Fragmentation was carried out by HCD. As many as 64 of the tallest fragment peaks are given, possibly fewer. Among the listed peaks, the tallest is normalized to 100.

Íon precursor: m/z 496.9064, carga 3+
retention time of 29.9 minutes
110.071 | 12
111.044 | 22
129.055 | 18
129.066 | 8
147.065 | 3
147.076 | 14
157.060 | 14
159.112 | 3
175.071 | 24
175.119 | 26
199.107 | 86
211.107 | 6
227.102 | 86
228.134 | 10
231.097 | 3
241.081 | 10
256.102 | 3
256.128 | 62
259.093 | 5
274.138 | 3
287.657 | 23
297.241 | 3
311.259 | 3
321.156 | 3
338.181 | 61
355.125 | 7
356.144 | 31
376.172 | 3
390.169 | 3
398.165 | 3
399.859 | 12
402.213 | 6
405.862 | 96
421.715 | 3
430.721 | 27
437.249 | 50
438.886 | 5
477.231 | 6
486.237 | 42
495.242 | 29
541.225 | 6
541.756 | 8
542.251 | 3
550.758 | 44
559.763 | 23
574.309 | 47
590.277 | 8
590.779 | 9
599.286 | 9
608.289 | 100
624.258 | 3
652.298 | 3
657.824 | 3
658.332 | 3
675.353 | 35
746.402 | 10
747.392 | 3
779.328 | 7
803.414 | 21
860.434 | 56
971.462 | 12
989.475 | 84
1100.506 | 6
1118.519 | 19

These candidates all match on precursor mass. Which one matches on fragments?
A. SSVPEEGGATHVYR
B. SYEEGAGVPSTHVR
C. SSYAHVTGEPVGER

Which one? A, SSVPEEGGATHVYR. Matching b and y ions: 18 for A, 1 for B and 3 for C.

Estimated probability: 99%
Marked peaks: y11^2 at 608.29 | y11^3 at 405.86 | int(PE) at 227.10 | int(PE-CO) at 199.11 | y9 at 989.48 | b3-H2O at 256.13 | y2 at 338.18 | y8 at 860.43 | y3 at 437.25 | y4 at 574.31 | y10-H2O^2 at 550.76 | y9-H2O^2 at 486.24 | y5 at 675.35 | int(PEE) at 356.14 | y9^2 at 495.24 | y8^2 at 430.72 | y1 at 175.12 | b2 at 175.07 | y4^2 at 287.66 | y10^2 at 559.76 | y7 at 803.41 | y10 at 1118.52 | a2 at 147.08 | b2-H2O at 157.06 | immonium H at 110.07 | y9-H2O at 971.46 | int(EE-H2O) at 241.08 | y11-H2O^2 at 599.29 | int(GA) at 129.07 | y10-H2O at 1100.51 | y7^2 at 402.21 | int(PEEGGA) at 541.23 | int(EE) at 259.09 | y12^3 at 438.89 | y8-H2O^2 at 421.72 | b3 at 274.14 | int(EE-CO) at 231.10 | y5-NH3 at 658.33 | y2-NH3 at 321.16 | y12^2 at 657.82